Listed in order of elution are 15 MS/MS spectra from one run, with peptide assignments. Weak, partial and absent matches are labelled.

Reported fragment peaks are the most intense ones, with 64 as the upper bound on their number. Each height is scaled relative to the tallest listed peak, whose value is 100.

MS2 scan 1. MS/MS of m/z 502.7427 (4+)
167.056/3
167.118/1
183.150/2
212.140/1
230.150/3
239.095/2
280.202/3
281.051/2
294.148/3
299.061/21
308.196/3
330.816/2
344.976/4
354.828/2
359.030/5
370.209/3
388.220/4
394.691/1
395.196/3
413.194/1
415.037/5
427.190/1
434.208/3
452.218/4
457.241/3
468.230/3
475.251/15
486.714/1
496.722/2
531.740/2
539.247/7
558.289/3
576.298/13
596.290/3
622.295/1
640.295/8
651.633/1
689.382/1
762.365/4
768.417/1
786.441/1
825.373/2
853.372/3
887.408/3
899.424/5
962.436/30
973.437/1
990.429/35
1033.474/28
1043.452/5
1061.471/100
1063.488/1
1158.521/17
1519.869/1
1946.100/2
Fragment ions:
576.298	y5
689.382	y6 +I
853.372	b8
427.190	b8++
990.429	b9 +H
330.816	b9+++
558.289	y5-H2O
486.714	b9-H2O++
962.436	a9
Top hit: ASSQENVHHGGSQISDLNK
ID confidence: 60%
Could also be: none

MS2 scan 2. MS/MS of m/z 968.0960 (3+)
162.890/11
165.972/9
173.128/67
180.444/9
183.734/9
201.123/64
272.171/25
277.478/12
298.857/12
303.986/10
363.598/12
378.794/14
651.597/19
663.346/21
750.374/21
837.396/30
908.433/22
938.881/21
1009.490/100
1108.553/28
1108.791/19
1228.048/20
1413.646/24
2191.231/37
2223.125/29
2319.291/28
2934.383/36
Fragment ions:
663.346	y7
750.374	y8 +S
837.396	y9 +S
908.433	y10 +A
1009.490	y11 +T
1108.553	y12 +V
201.123	b2 +TV
938.881	b18-NH3++
173.128	a2
Top hit: TVVC[+57.0215]GSC[+57.0215]GQPSDKNSGC[+57.0215]VTASSGVSSASR
ID confidence: 90%
Could also be: none
Modifications: carbamidomethylation on C4, carbamidomethylation on C7 and carbamidomethylation on C17 | Order not shown by the fragments: T1-V2, V3-C17, G23-R29

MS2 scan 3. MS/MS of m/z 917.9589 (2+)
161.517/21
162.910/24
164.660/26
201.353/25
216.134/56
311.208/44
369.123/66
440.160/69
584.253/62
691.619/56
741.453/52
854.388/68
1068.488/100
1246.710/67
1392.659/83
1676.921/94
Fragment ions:
584.253	y4
854.388	y7 +AAQ
1068.488	y9 +DV
1392.659	y12 +PNI
216.134	b2 +SK
311.208	b3-H2O
Top hit: SKLNPNIDVAAQNC[+57.0215]YK
ID confidence: 90%
Could also be: none
Modifications: carbamidomethylation on C14 | Order not shown by the fragments: S1-K2, L3-N4, P5-I7, D8-V9, A10-Q12, N13-K16

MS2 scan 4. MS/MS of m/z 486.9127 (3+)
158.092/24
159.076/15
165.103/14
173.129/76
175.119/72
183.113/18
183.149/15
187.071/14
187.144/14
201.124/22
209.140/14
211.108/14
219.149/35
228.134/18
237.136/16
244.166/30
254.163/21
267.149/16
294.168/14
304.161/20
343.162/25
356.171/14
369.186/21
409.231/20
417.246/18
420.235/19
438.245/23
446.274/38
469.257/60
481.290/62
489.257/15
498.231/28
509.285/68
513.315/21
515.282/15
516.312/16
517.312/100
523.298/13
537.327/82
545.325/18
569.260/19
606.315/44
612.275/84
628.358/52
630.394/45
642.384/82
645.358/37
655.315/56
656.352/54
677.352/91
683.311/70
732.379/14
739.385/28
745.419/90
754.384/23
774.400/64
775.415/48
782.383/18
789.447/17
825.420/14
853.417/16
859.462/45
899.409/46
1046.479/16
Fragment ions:
175.119	y1 +R
469.257	y3 +FF
606.315	y4 +H
677.352	y5 +A
254.163	b2 +RP
369.186	b3 +D
498.231	b4 +E
612.275	b5 +N
683.311	b6 +A
782.383	b7 +V
853.417	b8 +A
158.092	y1-NH3
237.136	b2-NH3
655.315	a6
754.384	a7
825.420	a8
356.171	AHF internal
Top hit: RPDENAVAHFFR
ID confidence: 99%
Could also be: none
Modifications: none | Order not shown by the fragments: R1-P2

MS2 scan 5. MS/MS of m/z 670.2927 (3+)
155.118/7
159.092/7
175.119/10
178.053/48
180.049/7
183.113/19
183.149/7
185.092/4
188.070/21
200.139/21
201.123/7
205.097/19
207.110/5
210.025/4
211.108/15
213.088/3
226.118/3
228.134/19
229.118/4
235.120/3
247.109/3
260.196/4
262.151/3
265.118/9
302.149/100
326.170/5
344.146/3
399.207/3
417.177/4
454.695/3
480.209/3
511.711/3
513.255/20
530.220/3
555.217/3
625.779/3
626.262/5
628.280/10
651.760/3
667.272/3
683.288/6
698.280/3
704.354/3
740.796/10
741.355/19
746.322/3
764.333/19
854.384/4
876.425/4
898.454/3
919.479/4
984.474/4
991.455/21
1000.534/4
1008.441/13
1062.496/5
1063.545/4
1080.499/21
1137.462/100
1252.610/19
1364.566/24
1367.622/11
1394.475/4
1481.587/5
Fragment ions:
205.097	y1 +W
302.149	y2 +P
417.177	y3 +D
228.134	b2 +LN
876.425	b7
991.455	b8 +D
1364.566	b13
211.108	b2-NH3
200.139	a2
344.146	DLD internal
530.220	REED internal
764.333	PHREED internal
159.092	imm(W)
Top hit: LNPHREEDGSGGDLDDPW
ID confidence: 90%
Could also be: none
Modifications: none | Order not shown by the fragments: L1-N2, P3-E7, G9-D13, L14-D15

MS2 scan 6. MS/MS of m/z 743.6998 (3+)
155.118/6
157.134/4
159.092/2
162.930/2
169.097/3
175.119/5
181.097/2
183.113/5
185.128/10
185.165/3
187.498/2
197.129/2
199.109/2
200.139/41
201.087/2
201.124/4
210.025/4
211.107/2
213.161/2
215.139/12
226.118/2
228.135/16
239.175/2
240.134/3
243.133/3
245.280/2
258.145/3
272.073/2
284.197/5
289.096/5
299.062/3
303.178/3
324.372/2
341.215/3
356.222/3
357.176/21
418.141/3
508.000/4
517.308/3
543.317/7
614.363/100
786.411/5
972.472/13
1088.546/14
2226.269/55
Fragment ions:
175.119	y1 +R
303.178	y2 +Q
517.308	y4 +TL
614.363	y5 +P
786.411	y7 +GD
972.472	y9 +GE
228.135	b2 +NI
357.176	b3 +E
211.107	b2-NH3
200.139	a2
181.097	PT-H2O internal
197.129	TL-H2O internal
199.109	PT internal
215.139	TL internal
240.134	EK-H2O internal
243.133	IE internal
258.145	EK internal
289.096	C[+57.0215]Q internal
418.141	C[+57.0215]QE internal
Top hit: NIELIC[+57.0215]QEKEGEGDPTLQR
ID confidence: 90%
Could also be: none
Modifications: carbamidomethylation on C6 | Order not shown by the fragments: N1-I2, L4-E10, G11-E12, G13-D14, T16-L17

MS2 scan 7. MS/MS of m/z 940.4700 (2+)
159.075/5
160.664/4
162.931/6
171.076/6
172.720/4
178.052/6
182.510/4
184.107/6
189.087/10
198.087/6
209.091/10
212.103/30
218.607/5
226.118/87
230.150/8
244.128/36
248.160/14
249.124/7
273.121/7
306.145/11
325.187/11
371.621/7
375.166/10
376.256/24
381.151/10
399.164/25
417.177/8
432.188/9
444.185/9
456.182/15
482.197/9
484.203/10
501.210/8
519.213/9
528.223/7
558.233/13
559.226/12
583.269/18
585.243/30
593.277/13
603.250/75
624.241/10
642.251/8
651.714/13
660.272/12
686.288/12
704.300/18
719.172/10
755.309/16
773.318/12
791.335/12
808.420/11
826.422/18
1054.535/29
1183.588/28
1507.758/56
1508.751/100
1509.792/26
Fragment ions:
248.160	y2 +TK
376.256	y3 +K
826.422	y7
1054.535	y9 +EV
1183.588	y10 +E
1507.758	y13 +PNL
230.150	y2-H2O
808.420	y7-H2O
1508.751	y13 isotope
Top hit: [+42.0106]-SDKPNLEEVTSFDKTK
ID confidence: 90%
Could also be: none
Modifications: acetylation on the N-terminus | Order not shown by the fragments: S1-K3, P4-L6, E8-V9, T10-D13, T15-K16

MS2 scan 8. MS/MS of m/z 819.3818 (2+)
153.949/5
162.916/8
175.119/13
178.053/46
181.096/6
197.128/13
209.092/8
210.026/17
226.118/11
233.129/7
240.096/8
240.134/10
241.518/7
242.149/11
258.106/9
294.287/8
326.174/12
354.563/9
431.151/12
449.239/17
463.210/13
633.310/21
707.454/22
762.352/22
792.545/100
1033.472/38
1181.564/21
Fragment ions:
175.119	y1 +R
463.210	y3 +C[+57.0215]Q
633.310	y5 +GL
762.352	y6 +E
1033.472	y9 +GDV
242.149	b2 +IQ
Top hit: IQESFGDVEGLC[+57.0215]QR
ID confidence: 90%
Could also be: none
Modifications: carbamidomethylation on C12 | Order not shown by the fragments: I1-Q2, E3-F5, G6-V8, G10-L11, C12-Q13

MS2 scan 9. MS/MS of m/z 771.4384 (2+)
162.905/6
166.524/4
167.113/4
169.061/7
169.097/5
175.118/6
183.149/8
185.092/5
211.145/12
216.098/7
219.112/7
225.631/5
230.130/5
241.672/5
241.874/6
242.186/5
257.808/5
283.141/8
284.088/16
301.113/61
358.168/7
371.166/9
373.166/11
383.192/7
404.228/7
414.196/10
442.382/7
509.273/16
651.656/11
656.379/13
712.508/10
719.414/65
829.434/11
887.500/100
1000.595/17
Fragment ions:
509.273	y4
719.414	y6 +PI
887.500	y8 +PA
1000.595	y9 +I
301.113	b3 +GQD
414.196	b4 +I
404.228	y3-H2O
169.061	b2-NH3
284.088	b3-NH3
169.097	PA internal
183.149	IP-CO internal
211.145	IP internal
216.098	SQ internal
242.186	IK internal
Top hit: GQDIKIPAPISQFK
ID confidence: 90%
Could also be: none
Modifications: none | Order not shown by the fragments: G1-D3, P7-A8, P9-I10, S11-K14

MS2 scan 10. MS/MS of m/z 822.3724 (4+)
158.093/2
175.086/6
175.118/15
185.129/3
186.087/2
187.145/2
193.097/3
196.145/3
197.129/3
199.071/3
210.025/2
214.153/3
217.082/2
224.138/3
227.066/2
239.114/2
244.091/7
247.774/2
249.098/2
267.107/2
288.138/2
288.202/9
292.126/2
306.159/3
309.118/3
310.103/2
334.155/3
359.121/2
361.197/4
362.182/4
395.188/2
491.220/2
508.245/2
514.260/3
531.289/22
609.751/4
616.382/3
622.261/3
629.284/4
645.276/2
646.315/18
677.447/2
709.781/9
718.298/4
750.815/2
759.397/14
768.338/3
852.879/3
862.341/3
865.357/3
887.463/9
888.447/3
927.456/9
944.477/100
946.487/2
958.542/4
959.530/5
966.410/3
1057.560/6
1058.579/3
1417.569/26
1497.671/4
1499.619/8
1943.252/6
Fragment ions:
175.118	y1 +R
288.202	y2 +L
531.289	y4 +NE
646.315	y5 +D
759.397	y6 +L
887.463	y7 +Q
944.477	y8 +G
1057.560	y9 +I
508.245	b4
768.338	b6 +ME
718.298	b12++
158.093	y1-NH3
514.260	y4-NH3
629.284	y5-NH3
927.456	y8-NH3
224.138	b2-H2O
361.197	b3-H2O
362.182	b3-NH3
491.220	b4-NH3
622.261	b5-NH3
865.357	b7-H2O
609.751	b10-NH3++
1417.569	b12-H2O
709.781	b12-NH3++
214.153	a2
186.087	NA internal
199.071	DT-H2O internal
217.082	DT internal
239.114	TH internal
244.091	QD internal
249.098	HE-H2O internal
267.107	HE internal
288.138	VMG internal
292.126	YQ internal
359.121	DNE internal
Top hit: QIHEMEDTHNAEVMGYQDTIGQLDNELR
ID confidence: 90%
Could also be: none
Modifications: none | Order not shown by the fragments: Q1-E4, M5-E6, D7-E12, V13-T19, N25-E26

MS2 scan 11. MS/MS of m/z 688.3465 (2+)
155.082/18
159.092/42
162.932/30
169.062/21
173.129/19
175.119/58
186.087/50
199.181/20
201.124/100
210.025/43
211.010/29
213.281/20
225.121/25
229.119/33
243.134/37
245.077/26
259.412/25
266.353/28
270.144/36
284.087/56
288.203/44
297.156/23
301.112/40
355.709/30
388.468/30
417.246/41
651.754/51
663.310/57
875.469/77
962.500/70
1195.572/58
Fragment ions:
175.119	y1 +R
288.203	y2 +I
417.246	y3 +E
663.310	y5 +MD
875.469	y7 +LV
962.500	y8 +S
186.087	b2 +GQ
301.112	b3 +D
169.062	b2-NH3
284.087	b3-NH3
173.129	LS-CO internal
201.124	LS internal
225.121	EI-H2O internal
229.119	DL internal
243.134	EI internal
245.077	DE internal
Top hit: GQDLSLVMDEIR
ID confidence: 99%
Could also be: none
Modifications: none | Order not shown by the fragments: G1-Q2, L6-V7, M8-D9

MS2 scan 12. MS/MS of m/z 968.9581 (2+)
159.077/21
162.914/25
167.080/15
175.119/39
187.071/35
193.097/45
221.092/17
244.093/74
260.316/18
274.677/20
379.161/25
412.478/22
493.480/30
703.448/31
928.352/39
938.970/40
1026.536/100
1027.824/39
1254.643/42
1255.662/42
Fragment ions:
175.119	y1 +R
703.448	y6
1026.536	y8 +C[+57.0215]Y
1254.643	y10 +DI
187.071	b2 +DA
244.093	b3 +G
159.077	a2
193.097	GY-CO internal
221.092	GY internal
Top hit: DAGYEFDIC[+57.0215]YTSVLKR
ID confidence: 90%
Could also be: none
Modifications: carbamidomethylation on C9 | Order not shown by the fragments: D1-A2, Y4-F6, D7-I8, C9-Y10, T11-K15

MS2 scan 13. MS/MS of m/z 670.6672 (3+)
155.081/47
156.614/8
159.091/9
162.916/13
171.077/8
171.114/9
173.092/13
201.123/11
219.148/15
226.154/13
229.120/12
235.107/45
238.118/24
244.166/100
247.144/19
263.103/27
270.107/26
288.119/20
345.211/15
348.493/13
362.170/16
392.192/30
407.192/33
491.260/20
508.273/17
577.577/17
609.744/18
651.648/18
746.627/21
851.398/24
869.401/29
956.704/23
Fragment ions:
244.166	y2 +PK
345.211	y3 +T
508.273	y4 +Y
869.401	y7 +EMT
173.092	b2 +AT
288.119	b3 +D
226.154	y2-H2O
362.170	y6-NH3++
851.398	y7-H2O
155.081	b2-H2O
270.107	b3-H2O
201.123	TV internal
219.148	FV-CO internal
235.107	DF-CO internal
247.144	FV internal
263.103	DF internal
Top hit: ATDFVVPGPGTVEMTYTPK
ID confidence: 90%
Could also be: none
Modifications: none | Order not shown by the fragments: A1-T2, F4-V12, E13-T15, P18-K19

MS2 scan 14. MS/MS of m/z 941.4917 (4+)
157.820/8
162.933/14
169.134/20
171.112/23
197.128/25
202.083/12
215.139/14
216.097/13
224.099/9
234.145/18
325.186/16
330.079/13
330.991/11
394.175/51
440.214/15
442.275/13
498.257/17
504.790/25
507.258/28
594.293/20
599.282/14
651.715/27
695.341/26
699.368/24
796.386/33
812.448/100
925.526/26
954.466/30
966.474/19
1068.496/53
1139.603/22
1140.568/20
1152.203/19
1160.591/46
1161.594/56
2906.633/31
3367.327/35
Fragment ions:
234.145	y2 +SK
394.175	y3 +C[+57.0215]
507.258	y4 +L
594.293	y5 +S
695.341	y6 +T
796.386	y7 +T
954.466	y9 +SA
1068.496	y10 +N
1160.591	y21++
171.112	b2 +AV
699.368	b7
812.448	b8 +I
925.526	b9 +L
504.790	b10-H2O++
169.134	PV-CO internal
197.128	PV internal
202.083	NS internal
215.139	LT internal
216.097	SQ internal
325.186	QPV internal
Top hit: AVDKGVEILTAMSQPVQLSDRETLLNSATTSLC[+57.0215]SK
ID confidence: 90%
Could also be: none
Modifications: carbamidomethylation on C33 | Order not shown by the fragments: A1-V2, D3-E7, T10-Q14, P15-L25, S27-A28, S34-K35

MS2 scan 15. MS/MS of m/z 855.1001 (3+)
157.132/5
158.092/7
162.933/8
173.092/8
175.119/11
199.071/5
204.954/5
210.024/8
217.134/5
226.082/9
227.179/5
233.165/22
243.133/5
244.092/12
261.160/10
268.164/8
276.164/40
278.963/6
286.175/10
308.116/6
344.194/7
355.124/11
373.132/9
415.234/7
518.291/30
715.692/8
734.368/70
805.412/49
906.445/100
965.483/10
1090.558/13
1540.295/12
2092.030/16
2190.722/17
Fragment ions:
175.119	y1 +R
276.164	y2 +T
518.291	y4 +LE
734.368	y6 +SE
805.412	y7 +A
906.445	y8 +T
1090.558	y10 +AL
261.160	b2 +FL
158.092	y1-NH3
344.194	b3-H2O
415.234	b4-H2O
233.165	a2
173.092	TA internal
243.133	EL internal
244.092	QD internal
268.164	LTA-H2O internal
286.175	LTA internal
355.124	NEE-H2O internal
373.132	NEE internal
Top hit: FLTALAQDGAINEEALTASELETR
ID confidence: 90%
Could also be: none
Modifications: none | Order not shown by the fragments: F1-L2, T3-E14, A15-L16, S19-E20, L21-E22

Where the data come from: Tissue lysis, acetone precipitation, reduction and alkylation, trypsin digestion, ZipTip C18 cleanup; nano-LC on a 50 cm PepMap C18 column with a Q Exactive, data-dependent top-10 HCD, label-free quantification. Conditions of this sample: organism: Carassius carassius. Peptides were generated by digestion with trypsin. Tandem mass spectra were obtained on Q Exactive.